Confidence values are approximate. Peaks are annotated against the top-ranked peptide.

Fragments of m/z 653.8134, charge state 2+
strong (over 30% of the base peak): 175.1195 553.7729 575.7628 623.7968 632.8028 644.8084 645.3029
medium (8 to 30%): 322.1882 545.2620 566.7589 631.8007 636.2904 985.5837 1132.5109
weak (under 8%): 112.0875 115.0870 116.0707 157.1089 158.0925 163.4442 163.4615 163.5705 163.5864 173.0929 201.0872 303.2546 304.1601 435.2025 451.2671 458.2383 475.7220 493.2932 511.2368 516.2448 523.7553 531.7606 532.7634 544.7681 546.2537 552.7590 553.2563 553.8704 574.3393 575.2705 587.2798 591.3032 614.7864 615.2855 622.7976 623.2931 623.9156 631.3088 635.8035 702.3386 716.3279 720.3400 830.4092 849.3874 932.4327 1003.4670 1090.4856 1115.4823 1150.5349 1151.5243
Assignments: 175.1195 (y1), 304.1601 (y2), 435.2025 (y3), 591.3032 (y4), 720.3400 (y5), 849.3874 (y6), 553.7729 (y8(2+)), 201.0872 (b2), 458.2383 (b4), 587.2798 (b5), 716.3279 (b6), 1003.4670 (b8), 1132.5109 (b9), 566.7589 (b9(2+)), 157.1089 (y1-18), 158.0925 (y1-17), 702.3386 (y5-18), 544.7681 (y8-18(2+)), 545.2620 (y8-17(2+)), 1115.4823 (b9-17), 173.0929 (a2), 644.8084 (precursor-18(2+)), 645.3029 (precursor-17(2+)), 516.2448 (ETRE internal), 112.0875 (immonium R-17)
First choice: AETREERMER, secure, 99%
Modified residues: none; Molecular formula: C50H87N19O20S; Precursor mass error: +2.1 ppm; Intensity explained: 57%

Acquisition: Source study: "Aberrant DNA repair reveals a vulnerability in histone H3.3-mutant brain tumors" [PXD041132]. Sample organism: Homo sapiens. The sample: strain: U2OS; material: cells (histone gel bands from total extract). The digestion used trypsin. The instrument was Q Exactive HF, and the fragmentation method was HCD.